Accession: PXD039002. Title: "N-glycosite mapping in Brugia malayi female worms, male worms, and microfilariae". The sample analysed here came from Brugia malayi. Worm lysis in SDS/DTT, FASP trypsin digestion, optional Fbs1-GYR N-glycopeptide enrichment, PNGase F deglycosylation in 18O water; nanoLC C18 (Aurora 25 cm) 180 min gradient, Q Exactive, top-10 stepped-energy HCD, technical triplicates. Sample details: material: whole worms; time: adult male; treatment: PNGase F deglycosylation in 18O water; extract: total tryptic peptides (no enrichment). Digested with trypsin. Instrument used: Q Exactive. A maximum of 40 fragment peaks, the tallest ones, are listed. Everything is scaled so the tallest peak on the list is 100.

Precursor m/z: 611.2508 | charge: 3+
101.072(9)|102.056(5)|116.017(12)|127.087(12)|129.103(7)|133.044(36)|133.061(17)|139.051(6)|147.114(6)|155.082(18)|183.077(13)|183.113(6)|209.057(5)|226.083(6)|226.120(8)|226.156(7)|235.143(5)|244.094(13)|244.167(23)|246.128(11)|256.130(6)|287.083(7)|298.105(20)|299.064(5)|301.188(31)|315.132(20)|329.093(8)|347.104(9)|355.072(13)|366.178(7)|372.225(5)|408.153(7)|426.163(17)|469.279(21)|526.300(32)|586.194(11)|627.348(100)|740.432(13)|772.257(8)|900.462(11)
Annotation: imm Q at 101.072, imm E at 102.056, y1-H2O at 129.103, imm C(cam) at 133.044, y1 at 147.114, a2 at 155.082, b2 at 183.077, internal-GPA at 226.120, y2-H2O at 226.156, y5++ at 235.143, internal-DQ at 244.094, y2 at 244.167, internal-TGP at 256.130, b3 at 298.105, y3 at 301.188, internal-ADQ at 315.132, internal-C[Carbamidomethyl]EG-H2O at 329.093, internal-C[Carbamidomethyl]EG at 347.104, y4 at 372.225, b4-H2O at 408.153, b4 at 426.163, y5 at 469.279, y6 at 526.300, b5 at 586.194, y7 at 627.348, y8 at 740.432, b7 at 772.257, y9 at 900.462
Rank 1: [Gln->pyro-Glu]-QADQC[Carbamidomethyl]EGC[Carbamidomethyl]C[Carbamidomethyl]ITGPAGPK
Conf.: 0.99
Close rivals: -
Mods: cyclisation to pyroglutamate on the N-terminus, carbamidomethylation on C5, carbamidomethylation on C8 and carbamidomethylation on C9 | Formula: C72H114N22O28S3 | Precursor mass error: -1.6 ppm | Share of listed intensity explained: 81% | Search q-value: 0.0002 | Protein match: Bm4605 (Bm4605, A0A0K0JFE2) | Location: 81-97 | Species: Brugia malayi | Precursor neutral mass: 1830.731 Da | Residues whose order the peaks leave open: Q1-A2, E6-G7